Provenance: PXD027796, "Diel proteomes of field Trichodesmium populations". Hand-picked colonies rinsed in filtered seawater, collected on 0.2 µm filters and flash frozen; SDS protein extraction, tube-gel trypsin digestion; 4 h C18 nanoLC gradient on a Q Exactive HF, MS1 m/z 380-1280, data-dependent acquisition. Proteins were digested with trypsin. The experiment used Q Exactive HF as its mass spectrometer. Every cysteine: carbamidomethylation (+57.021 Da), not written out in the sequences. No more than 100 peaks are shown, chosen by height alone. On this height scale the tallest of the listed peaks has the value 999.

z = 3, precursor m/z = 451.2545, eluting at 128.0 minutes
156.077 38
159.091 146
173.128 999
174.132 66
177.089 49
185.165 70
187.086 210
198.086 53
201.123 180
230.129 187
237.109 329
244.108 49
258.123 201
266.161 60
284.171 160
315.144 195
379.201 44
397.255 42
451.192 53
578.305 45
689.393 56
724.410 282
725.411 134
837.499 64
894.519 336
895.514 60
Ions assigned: 284.171 y2 +HK | 397.255 y3 +L | 724.410 y6 +AQQ | 837.499 y7 +I | 894.519 y8 +G | 201.123 b2 +SI | 266.161 y2-H2O | 173.128 a2 | 230.129 int(AW-CO) | 244.108 int(WG) | 258.123 int(AW) | 315.144 int(AWG) | 159.091 Imm-W | 174.132 a2 isotope | 725.411 y6 isotope
Top hit: SIAWGIAQQLHK
Estimated probability: 0.99
Close rivals: none close
PTMs: none
Chemical formula: C62H98N18O16
Monoisotopic mass: 1350.7408 Da
Explained intensity: 76%
Bonds covered: 6 of 11
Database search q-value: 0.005
Observed mass: 1350.742 Da
Residues whose order the peaks leave open: S1-I2, A3-W4, A7-Q9, H11-K12